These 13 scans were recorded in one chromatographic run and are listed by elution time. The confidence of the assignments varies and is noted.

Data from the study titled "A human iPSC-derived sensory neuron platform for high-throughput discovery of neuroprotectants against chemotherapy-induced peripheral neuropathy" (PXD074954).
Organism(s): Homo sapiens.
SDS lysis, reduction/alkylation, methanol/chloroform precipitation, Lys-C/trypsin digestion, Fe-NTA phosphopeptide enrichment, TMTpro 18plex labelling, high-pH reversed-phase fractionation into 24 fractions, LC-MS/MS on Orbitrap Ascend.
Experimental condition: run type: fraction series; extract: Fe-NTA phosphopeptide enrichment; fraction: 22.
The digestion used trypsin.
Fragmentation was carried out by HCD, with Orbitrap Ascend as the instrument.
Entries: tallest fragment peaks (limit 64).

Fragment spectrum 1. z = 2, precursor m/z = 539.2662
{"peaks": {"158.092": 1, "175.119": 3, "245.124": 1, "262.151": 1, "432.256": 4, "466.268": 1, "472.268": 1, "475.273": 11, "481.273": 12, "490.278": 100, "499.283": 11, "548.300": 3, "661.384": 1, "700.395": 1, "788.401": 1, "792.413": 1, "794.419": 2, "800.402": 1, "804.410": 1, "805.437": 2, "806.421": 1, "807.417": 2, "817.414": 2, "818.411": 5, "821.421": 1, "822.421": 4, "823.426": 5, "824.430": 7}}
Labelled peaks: 158.09: y1-NH3, 175.12: y1, 245.12: y2-NH3, 262.15: y2, 432.26: y4, 490.28: p-H3PO4 2+, 548.30: b3-H3PO4, 661.38: b4-H3PO4, 805.44: b6-H3PO4
Best match: [TMTpro]-SSS[Phospho]LGSR (about even, 40%) / [TMTpro]-S[Phospho]SSLGSR (less likely, 35%) / [TMTpro]-SS[Phospho]SLGSR (less likely, 25%)
The doubt is over which residue is modified.

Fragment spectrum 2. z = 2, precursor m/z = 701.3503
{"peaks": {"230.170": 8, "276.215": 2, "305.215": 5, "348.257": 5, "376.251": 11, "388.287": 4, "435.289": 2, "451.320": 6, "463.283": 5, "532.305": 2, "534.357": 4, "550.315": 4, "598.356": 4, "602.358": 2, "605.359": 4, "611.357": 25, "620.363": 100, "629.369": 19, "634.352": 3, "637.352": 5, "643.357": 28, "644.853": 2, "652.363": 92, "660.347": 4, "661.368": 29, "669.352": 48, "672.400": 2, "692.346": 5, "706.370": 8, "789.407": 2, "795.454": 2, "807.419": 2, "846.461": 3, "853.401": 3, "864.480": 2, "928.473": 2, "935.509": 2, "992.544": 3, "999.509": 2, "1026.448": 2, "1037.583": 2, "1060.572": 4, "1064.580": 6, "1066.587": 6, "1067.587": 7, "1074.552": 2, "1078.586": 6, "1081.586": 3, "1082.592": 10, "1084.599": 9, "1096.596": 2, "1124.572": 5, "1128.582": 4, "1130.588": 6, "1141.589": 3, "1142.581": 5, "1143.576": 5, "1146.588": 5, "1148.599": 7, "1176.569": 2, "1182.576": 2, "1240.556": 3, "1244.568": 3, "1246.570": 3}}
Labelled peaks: 305.22: whole tag, 348.26: a1, 376.25: b1, 435.29: a2, 451.32: y1, 463.28: b2, 532.31: b3-H2O, 534.36: y2-CH4SO, 550.32: b3, 598.36: y2, 637.35: b4, 652.36: p-H3PO4 2+, 669.35: p-CH4SO 2+, 692.35: p-H2O 2+, 706.37: b5-H3PO4, 853.40: b6-H3PO4, 928.47: y6-H3PO4, 1026.45: y6
Best match: [TMTpro]-ASSSS[Phospho]M[Oxidation]K[TMTpro] (highly likely, 85%) / [TMTpro]-ASSS[Phospho]SM[Oxidation]K[TMTpro] (less likely, 15%)
The doubt is over which residue is modified.
Formula: C42[13C]14H99N10[15N]4O22PS
Matched intensity: 37%
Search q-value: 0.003

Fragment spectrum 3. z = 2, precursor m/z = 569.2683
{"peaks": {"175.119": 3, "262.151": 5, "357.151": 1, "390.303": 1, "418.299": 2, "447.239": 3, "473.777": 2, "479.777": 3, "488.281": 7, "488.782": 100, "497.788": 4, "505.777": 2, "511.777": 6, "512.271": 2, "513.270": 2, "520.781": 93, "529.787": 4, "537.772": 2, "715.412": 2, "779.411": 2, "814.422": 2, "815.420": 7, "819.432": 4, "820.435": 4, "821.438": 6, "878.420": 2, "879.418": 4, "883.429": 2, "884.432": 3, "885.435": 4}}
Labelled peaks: 175.12: y1, 262.15: y2, 390.30: a1, 418.30: b1
Best match: [TMTpro]-LM[Oxidation]S[Phospho]GSSR (about even, 45%) / [TMTpro]-LM[Oxidation]SGS[Phospho]SR (about even, 40%)
The doubt is over which residue is modified.

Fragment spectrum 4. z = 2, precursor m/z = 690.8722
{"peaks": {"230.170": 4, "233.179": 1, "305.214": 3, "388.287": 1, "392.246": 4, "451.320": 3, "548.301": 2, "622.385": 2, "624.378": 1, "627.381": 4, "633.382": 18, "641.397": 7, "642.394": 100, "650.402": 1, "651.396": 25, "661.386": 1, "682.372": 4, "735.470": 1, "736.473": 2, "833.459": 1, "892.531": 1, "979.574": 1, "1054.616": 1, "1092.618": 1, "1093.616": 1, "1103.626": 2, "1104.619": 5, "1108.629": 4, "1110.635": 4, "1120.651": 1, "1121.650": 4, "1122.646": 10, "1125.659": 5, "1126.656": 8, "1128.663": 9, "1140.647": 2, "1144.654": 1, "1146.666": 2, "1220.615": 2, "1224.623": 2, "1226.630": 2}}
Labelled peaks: 305.21: whole tag, 392.25: b1, 451.32: y1, 548.30: b3-H3PO4, 622.39: y3, 661.39: b4-H3PO4, 682.37: p-NH3 2+, 735.47: y4
Best match: [TMTpro]-SSS[Phospho]LGNK[TMTpro] (about even, 45%) / [TMTpro]-SS[Phospho]SLGNK[TMTpro] (about even, 40%)
The doubt is over which residue is modified.

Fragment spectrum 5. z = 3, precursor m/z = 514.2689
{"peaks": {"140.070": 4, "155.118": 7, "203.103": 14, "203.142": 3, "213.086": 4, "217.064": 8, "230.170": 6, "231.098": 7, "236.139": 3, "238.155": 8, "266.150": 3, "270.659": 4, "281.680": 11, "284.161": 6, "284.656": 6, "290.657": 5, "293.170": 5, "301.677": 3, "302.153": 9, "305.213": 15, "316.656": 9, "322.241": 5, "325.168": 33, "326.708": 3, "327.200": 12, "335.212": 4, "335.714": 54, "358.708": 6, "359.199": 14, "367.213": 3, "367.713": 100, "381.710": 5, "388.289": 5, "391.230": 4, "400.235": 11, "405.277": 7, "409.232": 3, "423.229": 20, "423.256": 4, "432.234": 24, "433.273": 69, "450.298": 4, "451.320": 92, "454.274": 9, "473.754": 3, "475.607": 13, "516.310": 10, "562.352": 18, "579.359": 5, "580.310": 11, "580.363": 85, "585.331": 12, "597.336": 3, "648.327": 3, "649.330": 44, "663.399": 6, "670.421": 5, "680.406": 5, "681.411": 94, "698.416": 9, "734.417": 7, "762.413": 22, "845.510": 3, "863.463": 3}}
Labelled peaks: 203.10: int. TE-CO, 213.09: int. TE-H2O, 231.10: int. TE, 281.68: y2-H2O 2+, 305.21: whole tag, 405.28: a1, 433.27: b1, 451.32: y1, 516.31: b2-CH4SO, 562.35: y2-H2O, 580.31: b2, 580.36: y2, 649.33: b3-H3PO4, 663.40: y3-H2O, 681.41: y3, 762.41: b4-H3PO4, 863.46: b5-H3PO4
Best match: [TMTpro]-QM[Oxidation]S[Phospho]LTEK[TMTpro] (almost certain, 99%)
Formula: C50[13C]14H112N11[15N]4O23PS
Matched intensity: 52%
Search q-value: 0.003

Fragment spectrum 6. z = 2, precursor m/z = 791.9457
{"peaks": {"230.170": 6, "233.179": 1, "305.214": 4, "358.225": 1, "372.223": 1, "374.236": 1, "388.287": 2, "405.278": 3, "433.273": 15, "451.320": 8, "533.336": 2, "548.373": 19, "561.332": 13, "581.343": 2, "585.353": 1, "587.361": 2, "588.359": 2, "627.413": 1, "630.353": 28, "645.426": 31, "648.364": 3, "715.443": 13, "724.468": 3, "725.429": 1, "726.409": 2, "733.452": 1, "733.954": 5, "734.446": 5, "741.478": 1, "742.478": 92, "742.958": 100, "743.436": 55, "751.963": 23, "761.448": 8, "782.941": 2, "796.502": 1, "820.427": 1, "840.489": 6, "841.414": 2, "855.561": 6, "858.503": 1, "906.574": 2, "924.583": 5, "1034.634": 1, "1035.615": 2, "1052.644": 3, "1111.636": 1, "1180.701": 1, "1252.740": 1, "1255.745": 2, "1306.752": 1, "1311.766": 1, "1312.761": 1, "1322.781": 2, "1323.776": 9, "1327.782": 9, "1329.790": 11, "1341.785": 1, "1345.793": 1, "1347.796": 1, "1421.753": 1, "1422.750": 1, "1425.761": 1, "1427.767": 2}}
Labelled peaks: 305.21: whole tag, 405.28: a1, 433.27: b1, 451.32: y1, 533.34: a2, 548.37: y2, 561.33: b2, 627.41: y3-H2O, 630.35: b3-H3PO4, 645.43: y3, 724.47: y4-H2O, 742.48: y4, 742.96: p-H3PO4 2+, 743.44: b4-H3PO4, 782.94: p-H2O 2+, 840.49: b5-H3PO4, 841.41: b4, 855.56: y5, 924.58: y6-H3PO4, 1052.64: y7-H3PO4
Best match: [TMTpro]-QQS[Phospho]LPPPK[TMTpro] (almost certain, 99%)
Formula: C56[13C]14H118N13[15N]4O21P
Matched intensity: 74%
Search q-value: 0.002

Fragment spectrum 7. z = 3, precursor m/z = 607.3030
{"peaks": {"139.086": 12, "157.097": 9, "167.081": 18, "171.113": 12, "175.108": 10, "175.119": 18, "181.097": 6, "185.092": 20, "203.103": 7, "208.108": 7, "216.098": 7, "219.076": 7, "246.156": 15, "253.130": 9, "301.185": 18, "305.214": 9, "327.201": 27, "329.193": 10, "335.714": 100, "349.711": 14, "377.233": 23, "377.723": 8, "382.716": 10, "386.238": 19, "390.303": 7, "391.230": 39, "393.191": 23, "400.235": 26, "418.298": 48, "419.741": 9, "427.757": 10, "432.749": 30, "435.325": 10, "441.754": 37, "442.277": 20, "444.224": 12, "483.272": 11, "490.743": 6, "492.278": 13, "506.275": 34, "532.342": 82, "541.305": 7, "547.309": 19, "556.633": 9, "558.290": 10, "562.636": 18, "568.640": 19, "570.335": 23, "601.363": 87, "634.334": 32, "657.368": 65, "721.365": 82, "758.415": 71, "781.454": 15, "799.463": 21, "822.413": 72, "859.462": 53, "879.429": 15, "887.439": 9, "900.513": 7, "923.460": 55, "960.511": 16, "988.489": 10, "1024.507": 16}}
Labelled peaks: 175.12: y1, 246.16: y2, 305.21: whole tag, 329.19: y3-CH4SO, 390.30: a1, 393.19: y3, 418.30: b1, 442.28: y4-CH4SO, 506.28: y4, 532.34: b2, 570.34: y5-CH4SO, 601.36: b3-H3PO4, 634.33: y5, 657.37: y6-CH4SO, 721.37: y6, 758.42: y7-CH4SO, 799.46: b5-H3PO4, 822.41: y7, 859.46: y8-CH4SO, 879.43: b5-H2O, 900.51: b6-H3PO4, 923.46: y8, 960.51: y9-CH4SO, 1024.51: y9
Best match: [TMTpro]-LNS[Phospho]PTTTSQIM[Oxidation]AR (almost certain, 99%)
Formula: C66[13C]7H128N19[15N]2O28PS
Matched intensity: 57%
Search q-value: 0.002

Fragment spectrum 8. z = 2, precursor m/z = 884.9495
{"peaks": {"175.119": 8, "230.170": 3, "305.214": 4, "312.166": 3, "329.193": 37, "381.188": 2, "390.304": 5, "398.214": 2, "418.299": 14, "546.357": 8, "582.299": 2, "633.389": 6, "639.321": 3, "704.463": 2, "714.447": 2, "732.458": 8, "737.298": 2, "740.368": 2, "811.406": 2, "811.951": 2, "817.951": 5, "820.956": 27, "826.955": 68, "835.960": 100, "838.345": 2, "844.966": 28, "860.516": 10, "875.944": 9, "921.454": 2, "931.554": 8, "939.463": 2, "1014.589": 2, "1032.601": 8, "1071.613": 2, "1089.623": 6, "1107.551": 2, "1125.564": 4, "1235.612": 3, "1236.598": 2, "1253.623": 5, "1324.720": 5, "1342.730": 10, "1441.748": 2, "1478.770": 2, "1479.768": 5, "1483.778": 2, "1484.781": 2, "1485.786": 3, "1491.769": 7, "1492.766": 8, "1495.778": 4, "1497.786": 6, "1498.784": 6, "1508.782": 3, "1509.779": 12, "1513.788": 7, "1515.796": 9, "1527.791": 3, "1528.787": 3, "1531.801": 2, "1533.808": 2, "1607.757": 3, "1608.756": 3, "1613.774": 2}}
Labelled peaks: 175.12: y1, 305.21: whole tag, 312.17: y3-NH3, 329.19: y3, 390.30: a1, 398.21: y4-H3PO4, 418.30: b1, 546.36: b2, 582.30: y6-H3PO4, 633.39: b3, 639.32: y7-H3PO4, 704.46: a4, 714.45: b4-H2O, 732.46: b4, 737.30: y7, 740.37: y8-H3PO4, 811.41: y9-H3PO4, 835.96: p-H3PO4 2+, 838.35: y8, 860.52: b5, 875.94: p-H2O 2+, 931.55: b6, 939.46: y10-H3PO4, 1014.59: b7-H2O, 1032.60: b7, 1071.61: b8-H2O, 1089.62: b8, 1125.56: y12-H3PO4, 1253.62: y13-H3PO4, 1342.73: b11-H3PO4
Best match: [TMTpro]-LQSVQATGPSS[Phospho]PGR (highly likely, 95%)
Formula: C65[13C]7H123N20[15N]2O27P
Matched intensity: 53%
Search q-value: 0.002

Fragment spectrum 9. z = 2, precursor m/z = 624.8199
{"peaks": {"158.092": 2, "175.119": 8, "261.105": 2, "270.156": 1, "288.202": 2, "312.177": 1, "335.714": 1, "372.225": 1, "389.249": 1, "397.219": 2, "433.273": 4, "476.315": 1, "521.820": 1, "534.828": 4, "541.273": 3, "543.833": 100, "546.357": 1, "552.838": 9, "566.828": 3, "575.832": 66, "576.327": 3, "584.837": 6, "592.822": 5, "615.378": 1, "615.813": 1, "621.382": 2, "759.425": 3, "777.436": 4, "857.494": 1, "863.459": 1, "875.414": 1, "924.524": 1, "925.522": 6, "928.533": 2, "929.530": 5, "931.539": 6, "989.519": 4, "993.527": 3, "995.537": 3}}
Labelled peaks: 158.09: y1-NH3, 175.12: y1, 288.20: y2, 372.23: y3-NH3, 389.25: y3, 433.27: b1, 546.36: b2, 575.83: p-H3PO4 2+, 592.82: p-CH4SO 2+, 615.38: b3-H3PO4, 615.81: p-H2O 2+, 863.46: b5-H3PO4
Best match: [TMTpro]-QLS[Phospho]M[Oxidation]TLR (almost certain, 99%)
Formula: C43[13C]7H91N12[15N]2O18PS
Matched intensity: 34%
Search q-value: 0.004

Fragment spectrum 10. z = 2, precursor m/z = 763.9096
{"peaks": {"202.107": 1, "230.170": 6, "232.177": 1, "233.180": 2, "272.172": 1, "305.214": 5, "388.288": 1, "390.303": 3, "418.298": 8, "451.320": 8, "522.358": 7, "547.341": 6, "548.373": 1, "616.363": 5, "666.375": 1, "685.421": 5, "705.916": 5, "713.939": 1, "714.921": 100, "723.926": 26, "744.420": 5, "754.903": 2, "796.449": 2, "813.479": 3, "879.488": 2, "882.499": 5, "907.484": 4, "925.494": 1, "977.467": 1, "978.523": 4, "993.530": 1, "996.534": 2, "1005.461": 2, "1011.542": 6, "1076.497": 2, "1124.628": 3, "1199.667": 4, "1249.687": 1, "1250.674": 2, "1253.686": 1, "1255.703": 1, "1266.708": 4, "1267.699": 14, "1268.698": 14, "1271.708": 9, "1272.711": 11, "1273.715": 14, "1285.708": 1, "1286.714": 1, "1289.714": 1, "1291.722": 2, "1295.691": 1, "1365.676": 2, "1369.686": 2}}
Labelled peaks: 305.21: whole tag, 390.30: a1, 418.30: b1, 451.32: y1, 522.36: y2, 547.34: b2, 616.36: b3-H3PO4, 685.42: y3, 714.92: p-H3PO4 2+, 744.42: b4-H3PO4, 754.90: p-H2O 2+, 796.45: y4-NH3, 813.48: y4, 882.50: y5-H3PO4, 907.48: b5-H3PO4, 977.47: a5, 978.52: b6-H3PO4, 1005.46: b5, 1011.54: y6-H3PO4, 1076.50: b6
Best match: [TMTpro]-LES[Phospho]QYAK[TMTpro] (almost certain, 99%)
Formula: C53[13C]14H110N11[15N]4O22P
Matched intensity: 57%
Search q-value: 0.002

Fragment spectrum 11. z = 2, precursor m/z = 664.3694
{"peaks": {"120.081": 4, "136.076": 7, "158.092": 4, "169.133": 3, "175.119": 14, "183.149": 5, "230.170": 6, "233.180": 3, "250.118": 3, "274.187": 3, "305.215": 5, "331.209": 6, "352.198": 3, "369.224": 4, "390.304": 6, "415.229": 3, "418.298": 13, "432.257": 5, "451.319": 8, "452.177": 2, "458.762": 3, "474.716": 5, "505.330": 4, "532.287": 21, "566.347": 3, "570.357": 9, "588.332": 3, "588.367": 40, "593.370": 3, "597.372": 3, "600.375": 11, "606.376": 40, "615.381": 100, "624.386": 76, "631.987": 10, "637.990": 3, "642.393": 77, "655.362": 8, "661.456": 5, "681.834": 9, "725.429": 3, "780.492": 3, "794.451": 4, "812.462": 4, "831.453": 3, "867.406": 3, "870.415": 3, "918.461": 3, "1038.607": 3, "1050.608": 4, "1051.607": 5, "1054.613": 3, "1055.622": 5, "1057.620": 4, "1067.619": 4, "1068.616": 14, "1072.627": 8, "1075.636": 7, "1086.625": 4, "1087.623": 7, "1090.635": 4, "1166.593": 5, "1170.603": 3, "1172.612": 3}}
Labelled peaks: 158.09: y1-NH3, 175.12: y1, 274.19: y2, 305.22: whole tag, 331.21: y3, 390.30: a1, 415.23: y4-NH3, 418.30: b1, 432.26: y4, 505.33: b2, 588.37: b3-H3PO4, 615.38: p-H3PO4 2+, 624.39: y6-H2O, 642.39: y6, 655.36: p-H2O 2+, 725.43: y7-H3PO4, 812.46: y8-H3PO4
Best match: [TMTpro]-IST[Phospho]PLTGVR (almost certain, 98%)
Formula: C49[13C]7H100N13[15N]2O19P
Matched intensity: 57%
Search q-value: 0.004

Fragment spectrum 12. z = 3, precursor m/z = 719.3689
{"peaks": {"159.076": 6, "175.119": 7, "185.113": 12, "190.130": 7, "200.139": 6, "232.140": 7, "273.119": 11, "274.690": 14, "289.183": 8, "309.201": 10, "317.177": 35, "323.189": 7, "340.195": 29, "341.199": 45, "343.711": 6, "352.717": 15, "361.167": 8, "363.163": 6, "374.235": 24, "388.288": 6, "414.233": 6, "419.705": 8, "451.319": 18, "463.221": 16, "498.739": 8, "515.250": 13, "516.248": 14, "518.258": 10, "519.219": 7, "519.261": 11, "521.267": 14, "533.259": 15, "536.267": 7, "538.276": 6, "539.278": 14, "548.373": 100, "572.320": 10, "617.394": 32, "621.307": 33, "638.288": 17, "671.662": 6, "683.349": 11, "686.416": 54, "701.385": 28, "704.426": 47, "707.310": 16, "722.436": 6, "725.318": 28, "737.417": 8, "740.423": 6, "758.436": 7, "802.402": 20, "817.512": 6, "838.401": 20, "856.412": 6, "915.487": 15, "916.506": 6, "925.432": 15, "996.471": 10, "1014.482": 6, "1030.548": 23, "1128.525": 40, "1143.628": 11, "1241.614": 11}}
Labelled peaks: 159.08: int. SA, 273.12: int. SAN, 274.69: y2 2+, 309.20: y3-H3PO4 2+, 352.72: y4-H3PO4 2+, 451.32: y1, 548.37: y2, 617.39: y3-H3PO4, 638.29: b3-H2O, 704.43: y4-H3PO4, 725.32: b4-H2O, 758.44: b5-H3PO4, 802.40: y4, 817.51: y5-H3PO4, 838.40: b5-H2O, 856.41: b5, 915.49: y5, 916.51: b7-H3PO4, 925.43: b6-H2O, 996.47: b7-H2O, 1014.48: b7, 1030.55: b8-H3PO4, 1128.53: b8, 1143.63: b9-H3PO4, 1241.61: b9
Best match: [TMTpro]-S[Phospho]PSSLSANIISS[Phospho]PK[TMTpro] (almost certain, 98%)
Formula: C75[13C]14H154N18[15N]4O34P2
Matched intensity: 48%
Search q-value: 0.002

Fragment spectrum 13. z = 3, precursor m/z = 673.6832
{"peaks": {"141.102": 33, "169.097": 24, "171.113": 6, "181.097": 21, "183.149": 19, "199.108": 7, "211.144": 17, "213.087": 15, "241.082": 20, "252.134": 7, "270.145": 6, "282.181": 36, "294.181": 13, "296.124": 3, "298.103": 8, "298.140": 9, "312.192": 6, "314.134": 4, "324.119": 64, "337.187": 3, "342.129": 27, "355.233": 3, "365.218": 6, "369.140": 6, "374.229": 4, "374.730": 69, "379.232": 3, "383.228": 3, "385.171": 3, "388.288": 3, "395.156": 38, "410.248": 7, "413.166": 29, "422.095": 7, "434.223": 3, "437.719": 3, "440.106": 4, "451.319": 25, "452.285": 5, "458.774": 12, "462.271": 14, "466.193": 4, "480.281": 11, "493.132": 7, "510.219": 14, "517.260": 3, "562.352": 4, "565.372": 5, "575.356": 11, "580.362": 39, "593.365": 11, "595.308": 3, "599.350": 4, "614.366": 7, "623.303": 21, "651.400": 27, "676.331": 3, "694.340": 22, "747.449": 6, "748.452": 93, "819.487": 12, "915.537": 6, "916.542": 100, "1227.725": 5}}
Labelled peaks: 141.10: int. AP-CO, 169.10: int. AP, 171.11: int. PT-CO, 181.10: int. PT-H2O, 183.15: int. PL-CO, 199.11: int. PT, 211.14: int. PL, 241.08: b2-H3PO4, 252.13: int. TAP-H2O, 270.15: int. TAP, 282.18: int. APL, 294.18: int. PTI-H2O, 298.14: int. PAE, 312.19: int. PTI, 337.19: int. PAPA, 342.13: b3-H3PO4, 374.73: y4 2+, 379.23: int. PLAP, 383.23: int. TAPL, 410.25: y5 2+, 413.17: b4-H3PO4, 422.10: b3-H2O, 440.11: b3, 451.32: y1, 458.77: y6 2+, 480.28: int. PLAPT, 493.13: b4-H2O, 510.22: b5-H3PO4, 562.35: y2-H2O, 580.36: y2, 593.37: int. PLAPTI, 614.37: y9 2+, 623.30: b6-H3PO4, 651.40: y3, 694.34: b7-H3PO4, 748.45: y4, 819.49: y5, 916.54: y6, 1227.73: y9
Best match: [Acetyl]-S[Phospho]ETAPLAPTIPAPAEK[TMTpro] (highly likely, 95%)
Formula: C81[13C]7H145N18[15N]2O31P
Matched intensity: 78%